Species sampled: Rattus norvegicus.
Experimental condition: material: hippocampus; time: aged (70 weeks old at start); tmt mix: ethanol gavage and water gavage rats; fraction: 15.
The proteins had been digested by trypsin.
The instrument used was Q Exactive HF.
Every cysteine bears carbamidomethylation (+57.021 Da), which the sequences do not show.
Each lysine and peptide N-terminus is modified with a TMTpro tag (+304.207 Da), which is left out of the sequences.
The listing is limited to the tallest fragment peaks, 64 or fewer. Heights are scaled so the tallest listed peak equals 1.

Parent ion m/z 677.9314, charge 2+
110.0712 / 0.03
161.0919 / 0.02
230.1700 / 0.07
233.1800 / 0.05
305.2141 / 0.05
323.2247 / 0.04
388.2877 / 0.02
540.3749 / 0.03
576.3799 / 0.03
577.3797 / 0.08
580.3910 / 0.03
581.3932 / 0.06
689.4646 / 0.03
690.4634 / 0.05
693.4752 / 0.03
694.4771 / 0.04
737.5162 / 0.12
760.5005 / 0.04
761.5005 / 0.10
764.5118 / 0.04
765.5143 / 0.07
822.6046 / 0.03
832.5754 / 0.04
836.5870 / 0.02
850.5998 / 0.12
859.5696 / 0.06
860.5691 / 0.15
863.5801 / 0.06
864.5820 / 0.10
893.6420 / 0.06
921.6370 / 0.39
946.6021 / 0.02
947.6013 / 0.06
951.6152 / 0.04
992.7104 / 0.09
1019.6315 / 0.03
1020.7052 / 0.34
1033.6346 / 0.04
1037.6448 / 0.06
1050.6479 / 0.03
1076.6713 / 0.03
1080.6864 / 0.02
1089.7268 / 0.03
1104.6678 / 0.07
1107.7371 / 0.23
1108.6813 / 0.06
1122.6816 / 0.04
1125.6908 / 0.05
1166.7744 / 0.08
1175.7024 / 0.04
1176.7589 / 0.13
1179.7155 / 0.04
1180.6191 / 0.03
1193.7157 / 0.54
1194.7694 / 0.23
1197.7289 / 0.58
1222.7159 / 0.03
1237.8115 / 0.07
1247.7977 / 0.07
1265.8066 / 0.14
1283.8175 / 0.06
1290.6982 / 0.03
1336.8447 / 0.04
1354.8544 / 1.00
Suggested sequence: KLAVSSAA, 99%
Modified residues: only the fixed ones
Molecular formula: C48[13C]14H109N11[15N]4O17
Bond coverage: 7 of 7
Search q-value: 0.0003
Organism: Rattus norvegicus
Precursor neutral mass: 1353.848 Da
Fragment assignments:
* 161.0919 = y2
* 737.5162 = b1
* 850.5998 = b2
* 921.6370 = b3
* 1020.7052 = b4
* 1107.7371 = b5
* 1194.7694 = b6
* 1265.8066 = b7
* 1089.7268 = b5-H2O
* 1176.7589 = b6-H2O
* 1247.7977 = b7-H2O
* 822.6046 = a2
* 893.6420 = a3
* 992.7104 = a4
* 1166.7744 = a6
* 1237.8115 = a7
* 1354.8544 = precursor
* 305.2141 = tag ion